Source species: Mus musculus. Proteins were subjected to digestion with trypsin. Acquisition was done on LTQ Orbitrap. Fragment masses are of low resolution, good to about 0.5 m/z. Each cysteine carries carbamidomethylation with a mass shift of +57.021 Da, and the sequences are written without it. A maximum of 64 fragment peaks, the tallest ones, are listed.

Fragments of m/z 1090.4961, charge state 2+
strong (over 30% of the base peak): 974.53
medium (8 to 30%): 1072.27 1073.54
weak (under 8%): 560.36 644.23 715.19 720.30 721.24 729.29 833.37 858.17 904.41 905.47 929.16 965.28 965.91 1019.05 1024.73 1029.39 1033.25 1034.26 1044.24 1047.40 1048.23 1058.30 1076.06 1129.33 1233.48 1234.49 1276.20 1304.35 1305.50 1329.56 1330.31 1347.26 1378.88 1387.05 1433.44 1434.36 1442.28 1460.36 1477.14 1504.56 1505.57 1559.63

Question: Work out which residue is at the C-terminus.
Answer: It is lysine (K).

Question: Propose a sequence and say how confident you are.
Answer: MTPGCEAEAEAEALCFFIK[Label:13C(6)]
Conf.: near certain, 99%

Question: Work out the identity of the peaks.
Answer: y17++ = 974.53, y11 = 1304.35, y5 = 720.30, y7 = 904.41, y6 = 833.37, y10 = 1233.48, y11 13C = 1305.50, y8 = 1033.25, y12 = 1433.44, b14 = 1460.36, y13 = 1504.56, b10 = 1076.06, b12 = 1276.20, y12 13C = 1434.36, b9-H2O = 929.16, y13 13C = 1505.57, y8 13C = 1034.26, y7 13C = 905.47, y10 13C = 1234.49, y5 13C = 721.24

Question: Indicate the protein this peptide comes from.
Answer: Fatty acid synthase (Fasn, P19096), residues 2348 to 2366.

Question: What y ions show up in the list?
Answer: y5, y6, y7, y8, y10, y11, y12, y13 and y17.

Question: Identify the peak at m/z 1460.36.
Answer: The m/z 1460.36 peak is b14, meaning the first 14 residues (MTPGCEAEAEAEAL), charge 1+.

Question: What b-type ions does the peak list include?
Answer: b10, b12 and b14.